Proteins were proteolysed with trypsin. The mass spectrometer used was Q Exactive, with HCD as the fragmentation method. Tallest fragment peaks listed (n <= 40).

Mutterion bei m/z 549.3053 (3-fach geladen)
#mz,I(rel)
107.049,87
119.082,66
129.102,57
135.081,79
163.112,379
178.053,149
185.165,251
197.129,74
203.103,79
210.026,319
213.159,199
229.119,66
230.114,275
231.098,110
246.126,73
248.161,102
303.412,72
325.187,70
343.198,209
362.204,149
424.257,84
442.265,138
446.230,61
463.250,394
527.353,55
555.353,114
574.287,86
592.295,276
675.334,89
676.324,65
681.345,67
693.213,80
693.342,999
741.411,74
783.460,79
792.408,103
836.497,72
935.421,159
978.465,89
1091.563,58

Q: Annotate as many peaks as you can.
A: 693.342 = y6; 463.250 = y4; 592.295 = y5; 230.114 = TQ internal; 185.165 = a2; 343.198 = LTQ internal; 213.159 = b2; 362.204 = y3; 442.265 = b4; 555.353 = b5; 231.098 = TE internal; 792.408 = y7; 248.161 = y2; 978.465 = y9; 675.334 = y6-H2O; 574.287 = y5-H2O; 424.257 = b4-H2O; 203.103 = TE-CO internal; 783.460 = b7; 836.497 = b8-H2O; 325.187 = LTQ-H2O internal; 229.119 = LD internal; 676.324 = y6-NH3; 446.230 = y4-NH3; 1091.563 = y10; 129.102 = y1-H2O; 527.353 = a5

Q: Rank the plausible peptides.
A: VLTQILDAVTETNTK
Certainty: 0.99

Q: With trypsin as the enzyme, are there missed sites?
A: None present.

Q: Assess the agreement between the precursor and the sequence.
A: The mass error is +0.4 ppm, as the calculated m/z is 549.3051.

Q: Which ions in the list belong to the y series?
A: y2, y3, y4, y5, y6, y7, y9 and y10.